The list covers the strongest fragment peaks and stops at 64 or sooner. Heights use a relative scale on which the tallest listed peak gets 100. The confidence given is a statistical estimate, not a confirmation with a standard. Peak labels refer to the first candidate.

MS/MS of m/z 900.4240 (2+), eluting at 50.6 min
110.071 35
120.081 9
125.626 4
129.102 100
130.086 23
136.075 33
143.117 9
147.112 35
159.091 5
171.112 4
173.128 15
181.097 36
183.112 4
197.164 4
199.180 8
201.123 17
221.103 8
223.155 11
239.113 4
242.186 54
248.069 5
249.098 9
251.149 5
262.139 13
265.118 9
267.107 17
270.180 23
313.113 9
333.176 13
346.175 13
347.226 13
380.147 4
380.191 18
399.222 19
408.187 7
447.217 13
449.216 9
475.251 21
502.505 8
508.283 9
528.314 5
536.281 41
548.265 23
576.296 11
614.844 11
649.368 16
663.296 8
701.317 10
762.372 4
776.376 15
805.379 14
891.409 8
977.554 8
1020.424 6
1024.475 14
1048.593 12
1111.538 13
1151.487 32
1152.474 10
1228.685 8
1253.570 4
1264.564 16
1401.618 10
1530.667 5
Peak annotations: 110.07 immonium H | 129.10 a1 | 130.09 y1-NH3 | 147.11 y1 | 223.16 int. HI-CO | 239.11 int. EH-CO | 242.19 a2 | 249.10 int. EH-H2O | 251.15 int. HI | 262.14 y2 | 267.11 int. EH | 270.18 b2 | 333.18 y3 | 380.19 int. IEH | 399.22 b3 | 447.22 y4 | 508.28 a4 | 536.28 b4 | 548.27 y5 | 649.37 b5 | 663.30 y6 | 701.32 y12++ | 776.38 y7 | 891.41 y8 | 1024.48 b8 | 1151.49 y10 | 1264.56 y11 | 1401.62 y12 | 1530.67 y13
Proposed sequence: (cam)-VIEHIMEDLDTNADK
Probability: 75%
Observed mass: 1798.833 Da

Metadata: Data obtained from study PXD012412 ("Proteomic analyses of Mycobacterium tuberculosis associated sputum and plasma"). Organisms in this study: Mycobacterium tuberculosis and Homo sapiens. Proteomic survey of sputum and blood plasma from people with active tuberculosis, latent tuberculosis and healthy individuals, aiming to find biomarkers that distinguish infection outcomes. Conditions of this sample: extract: FASP tryptic digest. The digest was prepared with trypsin. The instrument in this experiment was Q Exactive; ions were fragmented by HCD.